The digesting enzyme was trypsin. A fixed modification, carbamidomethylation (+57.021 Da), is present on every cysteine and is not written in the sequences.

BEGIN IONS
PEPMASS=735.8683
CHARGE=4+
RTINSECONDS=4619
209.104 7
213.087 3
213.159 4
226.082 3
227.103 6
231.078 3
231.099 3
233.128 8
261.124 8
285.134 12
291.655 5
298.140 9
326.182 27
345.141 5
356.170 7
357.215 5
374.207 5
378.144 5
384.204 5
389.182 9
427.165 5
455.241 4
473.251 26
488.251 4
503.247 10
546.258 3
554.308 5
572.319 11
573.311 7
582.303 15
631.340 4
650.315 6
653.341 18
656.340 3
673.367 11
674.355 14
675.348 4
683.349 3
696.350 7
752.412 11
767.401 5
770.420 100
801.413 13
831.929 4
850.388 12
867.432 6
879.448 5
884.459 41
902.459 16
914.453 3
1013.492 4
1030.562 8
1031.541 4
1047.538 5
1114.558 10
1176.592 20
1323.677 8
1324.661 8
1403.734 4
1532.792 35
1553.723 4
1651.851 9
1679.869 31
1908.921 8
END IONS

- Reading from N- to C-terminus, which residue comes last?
  It is valine (V).

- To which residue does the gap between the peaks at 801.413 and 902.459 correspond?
  Observed 101.046, residue mass 101.048, matched to threonine (T).

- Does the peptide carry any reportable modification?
  Yes, the peptide carries oxidation on M15.

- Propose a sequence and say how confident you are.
  DLKPEAFTKPYLEFM(ox)TENPTVFHAV
P(correct): 0.99

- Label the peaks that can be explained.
  770.420	y7+
884.459	y8+
1532.792	b13+
1679.869	b14+
326.182	y3+
473.251	y4+
653.341	int(PTVFHA)
902.459	b8+
582.303	int(PTVFH)
674.355	int(PEAFTK)
801.413	b7+
285.134	int(FH)
673.367	y6+
572.319	y5+
752.412	y7-H2O+
1114.558	y10+
503.247	int(PYLE)
298.140	int(PEA)
233.128	int(PY-CO)
261.124	int(PY)
1030.562	b9+
209.104	int(HA)
356.170	int(FHA)
227.103	int(PE)
867.432	y8-NH3+
650.315	int(PYLEF)
357.215	b3+
345.141	int(TEN)
384.204	int(VFH)
374.207	int(PYL)
1013.492	y9+
455.241	y4-H2O+
831.929	b14-NH3++
213.087	int(TE-H2O)
546.258	int(PEAFT)
231.099	int(TE)

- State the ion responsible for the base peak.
  m/z 770.420 is due to y7+, that is, the last 7 residues (PTVFHAV), charge 1+.

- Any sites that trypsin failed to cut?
  Zero.

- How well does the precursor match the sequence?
  We calculate m/z 735.8677, so the error is +0.9 ppm.

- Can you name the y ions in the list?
  y3, y4, y5, y6, y7, y8, y9 and y10.